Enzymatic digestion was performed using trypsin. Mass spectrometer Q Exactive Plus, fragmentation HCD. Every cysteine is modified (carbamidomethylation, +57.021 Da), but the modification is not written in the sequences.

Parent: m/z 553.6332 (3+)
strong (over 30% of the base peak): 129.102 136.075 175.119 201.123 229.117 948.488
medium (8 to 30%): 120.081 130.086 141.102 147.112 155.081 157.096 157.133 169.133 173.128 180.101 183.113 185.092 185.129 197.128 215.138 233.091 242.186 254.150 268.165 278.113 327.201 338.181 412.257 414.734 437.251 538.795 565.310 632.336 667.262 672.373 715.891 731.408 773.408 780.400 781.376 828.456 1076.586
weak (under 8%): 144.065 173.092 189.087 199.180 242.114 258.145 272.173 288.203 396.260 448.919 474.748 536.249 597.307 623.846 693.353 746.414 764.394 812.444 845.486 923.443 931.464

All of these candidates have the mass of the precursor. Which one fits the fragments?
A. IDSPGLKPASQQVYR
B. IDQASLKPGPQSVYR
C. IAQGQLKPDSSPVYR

IDSPGLKPASQQVYR, choice A. Ion types: b and y; matched: 14 for A, 6 for B and 5 for C.

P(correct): 99%
Fragment annotation: y(8) = 948.488; immonium Y = 136.075; b(2) = 229.117; a(2) = 201.123; y(1) = 175.119; y(12)++ = 672.373; y(4) = 565.310; internal PG = 155.081; y(13)++ = 715.891; internal PGL = 268.165; internal SP-CO = 157.096; y(3) = 437.251; y(14)++ = 773.408; y(9) = 1076.586; y(2) = 338.181; internal SP = 185.092; y(9)++ = 538.795; y(6) = 780.400; internal LK = 242.186; y(8)-NH3 = 931.464; internal SPG = 242.114; internal PGLK = 396.260; y(14)-H2O++ = 764.394; y(11)++ = 623.846; y(8)++ = 474.748